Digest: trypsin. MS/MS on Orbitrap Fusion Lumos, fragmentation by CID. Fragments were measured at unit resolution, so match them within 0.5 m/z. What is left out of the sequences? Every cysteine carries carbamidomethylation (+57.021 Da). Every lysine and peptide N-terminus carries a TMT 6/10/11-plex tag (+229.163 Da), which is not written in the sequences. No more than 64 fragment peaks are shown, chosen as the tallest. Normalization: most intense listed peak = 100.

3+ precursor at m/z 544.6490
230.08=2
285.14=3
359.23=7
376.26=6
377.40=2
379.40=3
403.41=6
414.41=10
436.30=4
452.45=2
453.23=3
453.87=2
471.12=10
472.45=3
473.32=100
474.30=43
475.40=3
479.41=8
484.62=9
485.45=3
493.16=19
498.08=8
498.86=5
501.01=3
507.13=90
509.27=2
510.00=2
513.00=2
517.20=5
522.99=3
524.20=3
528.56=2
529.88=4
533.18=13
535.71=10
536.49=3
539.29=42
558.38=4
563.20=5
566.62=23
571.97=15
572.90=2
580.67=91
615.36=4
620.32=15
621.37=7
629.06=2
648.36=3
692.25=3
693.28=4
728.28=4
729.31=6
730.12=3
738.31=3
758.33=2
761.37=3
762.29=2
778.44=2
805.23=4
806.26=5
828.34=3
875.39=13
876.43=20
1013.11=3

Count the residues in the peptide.
Its length is 10 residues.

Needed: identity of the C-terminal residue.
K, lysine.

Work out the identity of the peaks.
y1	376.26
y2	473.32
y3	620.32
y5 2+	436.30
y6 2+	493.16
b2	414.41
b4	648.36
b5	761.37
b6	875.39
b7 2+	507.13
b8 2+	580.67
a3	533.18
y2 isotope	474.30
y3 isotope	621.37

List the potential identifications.
SPFSLNHFPK
How sure: 0.99